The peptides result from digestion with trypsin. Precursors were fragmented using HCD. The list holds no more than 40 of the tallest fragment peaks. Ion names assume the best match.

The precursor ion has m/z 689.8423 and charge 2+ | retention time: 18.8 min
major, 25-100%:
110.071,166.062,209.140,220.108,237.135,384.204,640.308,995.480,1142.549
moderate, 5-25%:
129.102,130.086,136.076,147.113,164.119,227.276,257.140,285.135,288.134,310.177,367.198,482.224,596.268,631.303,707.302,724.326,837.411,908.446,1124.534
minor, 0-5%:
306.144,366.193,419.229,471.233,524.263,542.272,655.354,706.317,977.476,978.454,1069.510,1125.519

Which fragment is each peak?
[(147.11, "y1 +K"), (310.18, "y2 +Y"), (367.20, "y3 +G"), (482.22, "y4 +D"), (596.27, "y5 +N"), (724.33, "y6 +Q"), (837.41, "y7 +I"), (908.45, "y8 +A"), (995.48, "y9 +S"), (1142.55, "y10 +F"), (640.31, "y11^2 +H"), (237.14, "b2 +VH"), (384.20, "b3 +F"), (471.23, "b4 +S"), (542.27, "b5 +A"), (655.35, "b6 +I"), (1069.51, "b10"), (129.10, "y1-H2O"), (130.09, "y1-NH3"), (706.32, "y6-H2O"), (707.30, "y6-NH3"), (977.48, "y9-H2O"), (978.45, "y9-NH3"), (1124.53, "y10-H2O"), (1125.52, "y10-NH3"), (631.30, "y11-H2O^2"), (366.19, "b3-H2O"), (524.26, "b5-H2O"), (209.14, "a2"), (257.14, "int HF-CO"), (285.14, "int HF"), (288.13, "int FSA-H2O"), (306.14, "int FSA"), (419.23, "int FSAI"), (110.07, "H immonium"), (136.08, "Y immonium")]

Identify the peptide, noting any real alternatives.
VHFSAIQNDGYK
Reliability: 0.99

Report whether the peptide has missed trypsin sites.
None present.

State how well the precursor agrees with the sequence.
Referenced to the computed m/z of 689.8411, the error is +1.7 ppm.

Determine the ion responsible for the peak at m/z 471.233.
m/z 471.233 = b4; the first 4 residues (VHFS), charge 1+.

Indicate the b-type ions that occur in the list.
b2, b3, b4, b5, b6 and b10.